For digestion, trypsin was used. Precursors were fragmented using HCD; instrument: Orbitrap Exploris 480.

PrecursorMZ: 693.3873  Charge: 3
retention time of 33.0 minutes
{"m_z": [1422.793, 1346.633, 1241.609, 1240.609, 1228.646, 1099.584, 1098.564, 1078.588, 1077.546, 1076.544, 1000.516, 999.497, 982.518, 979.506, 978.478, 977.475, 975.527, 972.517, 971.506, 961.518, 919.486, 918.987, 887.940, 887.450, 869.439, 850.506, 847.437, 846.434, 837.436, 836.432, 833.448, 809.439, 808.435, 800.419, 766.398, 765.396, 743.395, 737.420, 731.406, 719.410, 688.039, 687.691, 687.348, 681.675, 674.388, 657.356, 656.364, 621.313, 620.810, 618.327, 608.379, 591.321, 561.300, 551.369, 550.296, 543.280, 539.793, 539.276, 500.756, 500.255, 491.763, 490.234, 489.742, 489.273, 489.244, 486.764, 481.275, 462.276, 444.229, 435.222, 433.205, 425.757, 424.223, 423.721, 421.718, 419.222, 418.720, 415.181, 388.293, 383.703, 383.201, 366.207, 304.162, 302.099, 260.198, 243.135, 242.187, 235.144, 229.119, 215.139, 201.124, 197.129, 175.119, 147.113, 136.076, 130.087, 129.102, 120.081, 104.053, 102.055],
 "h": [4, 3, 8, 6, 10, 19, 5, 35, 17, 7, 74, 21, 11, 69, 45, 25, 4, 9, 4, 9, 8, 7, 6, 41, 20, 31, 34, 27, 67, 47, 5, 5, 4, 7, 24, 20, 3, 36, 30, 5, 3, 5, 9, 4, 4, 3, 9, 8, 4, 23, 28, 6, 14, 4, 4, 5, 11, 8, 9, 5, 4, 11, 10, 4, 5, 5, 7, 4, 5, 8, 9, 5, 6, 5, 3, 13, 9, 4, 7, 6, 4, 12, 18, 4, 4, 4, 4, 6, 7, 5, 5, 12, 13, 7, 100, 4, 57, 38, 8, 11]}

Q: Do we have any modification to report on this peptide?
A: No, none to report.

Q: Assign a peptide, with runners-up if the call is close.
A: KIGDEISGSIVELEGYKLK
Confidence: very high, 99%

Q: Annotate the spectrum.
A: Imm-E at 102.06, y1-H2O at 129.10, y1-NH3 at 130.09, Imm-Y at 136.08, y1 at 147.11, b2 at 242.19, y2 at 260.20, int GDE at 302.10, y3 at 388.29, int IGDE at 415.18, y7++ at 425.76, b9-H2O++ at 435.22, b9++ at 444.23, y8-H2O++ at 481.28, b10-H2O++ at 491.76, b5 at 543.28, y5 at 608.38, b6 at 656.36, y6-H2O at 719.41, y6 at 737.42, b7 at 743.40, b8 at 800.42, y7 at 850.51, b9-H2O at 869.44, b9 at 887.45, y17++ at 918.99, y17++ 13C at 919.49, y18++ at 975.53, b10-H2O at 982.52, b12 at 1228.65, y13 at 1422.79